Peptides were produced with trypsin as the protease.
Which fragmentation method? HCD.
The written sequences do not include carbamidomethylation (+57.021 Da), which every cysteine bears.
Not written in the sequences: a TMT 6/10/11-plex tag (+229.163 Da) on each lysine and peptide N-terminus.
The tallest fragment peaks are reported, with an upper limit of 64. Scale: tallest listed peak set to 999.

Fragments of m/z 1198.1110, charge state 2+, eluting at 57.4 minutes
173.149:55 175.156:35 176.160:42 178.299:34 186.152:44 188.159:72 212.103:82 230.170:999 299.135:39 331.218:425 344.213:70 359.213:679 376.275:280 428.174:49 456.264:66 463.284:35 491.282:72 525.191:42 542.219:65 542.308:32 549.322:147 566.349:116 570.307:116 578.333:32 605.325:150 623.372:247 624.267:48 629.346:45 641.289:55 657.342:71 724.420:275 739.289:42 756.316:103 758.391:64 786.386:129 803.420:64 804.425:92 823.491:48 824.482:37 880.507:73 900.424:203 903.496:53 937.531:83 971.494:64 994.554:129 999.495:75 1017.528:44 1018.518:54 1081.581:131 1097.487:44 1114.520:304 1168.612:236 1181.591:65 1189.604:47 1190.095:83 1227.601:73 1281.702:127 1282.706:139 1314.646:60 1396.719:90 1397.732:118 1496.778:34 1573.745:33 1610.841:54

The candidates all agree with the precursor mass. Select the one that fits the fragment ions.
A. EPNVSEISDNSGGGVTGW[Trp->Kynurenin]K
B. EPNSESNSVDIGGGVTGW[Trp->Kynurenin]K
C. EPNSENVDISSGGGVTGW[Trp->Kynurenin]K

Option C: EPNSENVDISSGGGVTGW[Trp->Kynurenin]K. b and y ions matched: 13 for A, 13 for B and 22 for C.

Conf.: fairly confident
Assigned peaks: {"376.275": "y1", "566.349": "y2", "623.372": "y3", "724.420": "y4", "823.491": "y5", "880.507": "y6", "937.531": "y7", "994.554": "y8", "1081.581": "y9", "1168.612": "y10", "1281.702": "y11", "1396.719": "y12", "359.213": "b1", "456.264": "b2", "570.307": "b3", "657.342": "b4", "786.386": "b5", "900.424": "b6", "999.495": "b7", "1114.520": "b8", "1227.601": "b9", "1314.646": "b10", "549.322": "y2-NH3", "1097.487": "b8-NH3", "331.218": "a1", "542.308": "a3", "629.346": "a4", "758.391": "a5", "971.494": "a7", "1189.604": "prec-NH3^2", "212.103": "PN internal", "299.135": "PNS internal", "428.174": "PNSE internal", "542.219": "PNSEN internal", "641.289": "PNSENV internal", "230.170": "tag ion", "1282.706": "y11 isotope", "1397.732": "y12 isotope"}